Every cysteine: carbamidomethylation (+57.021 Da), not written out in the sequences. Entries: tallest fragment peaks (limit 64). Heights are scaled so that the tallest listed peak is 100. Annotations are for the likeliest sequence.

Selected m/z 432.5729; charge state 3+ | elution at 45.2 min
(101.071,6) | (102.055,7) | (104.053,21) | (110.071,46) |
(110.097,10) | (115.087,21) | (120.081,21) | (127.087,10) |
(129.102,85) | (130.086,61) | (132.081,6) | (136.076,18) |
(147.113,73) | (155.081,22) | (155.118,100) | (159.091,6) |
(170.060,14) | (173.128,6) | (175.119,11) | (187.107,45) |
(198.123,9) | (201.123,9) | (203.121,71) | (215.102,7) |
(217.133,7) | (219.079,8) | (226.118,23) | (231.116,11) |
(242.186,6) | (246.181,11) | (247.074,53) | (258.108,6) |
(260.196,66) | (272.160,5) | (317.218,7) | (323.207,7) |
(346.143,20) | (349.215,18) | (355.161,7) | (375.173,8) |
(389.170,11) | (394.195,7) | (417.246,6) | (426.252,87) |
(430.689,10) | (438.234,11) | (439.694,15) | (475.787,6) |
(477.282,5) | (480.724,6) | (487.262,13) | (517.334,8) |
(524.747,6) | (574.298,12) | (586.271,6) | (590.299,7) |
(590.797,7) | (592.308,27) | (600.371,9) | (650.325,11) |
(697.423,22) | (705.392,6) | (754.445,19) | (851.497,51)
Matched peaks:
mz,ion
104.053,imm. M
127.087,int. PG-CO
129.102,y1-H2O
130.086,y1-NH3
147.113,y1
155.081,int. PG
187.107,int. DV-CO
203.121,a2
215.102,int. DV
219.079,int. MD-CO
231.116,b2
242.186,y2-H2O
247.074,int. MD
260.196,y2
323.207,int. PPK
346.143,b3
349.215,y6++
417.246,y8-H2O++
426.252,y8++
438.234,int. PPKD
475.787,y9++
477.282,int. PGPPK
592.308,int. PGPPKD
600.371,y5
697.423,y6
754.445,y7
851.497,y8
Top candidate: VMDVPGPPKDLK, very high, 99%
PTMs: none
Formula: C58H98N14O17S
Cleavages seen: 8 of 11
Measured neutral mass: 1294.697 Da

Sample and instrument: Source species: Homo sapiens. Proteolysis was carried out with trypsin. Frag. method: HCD.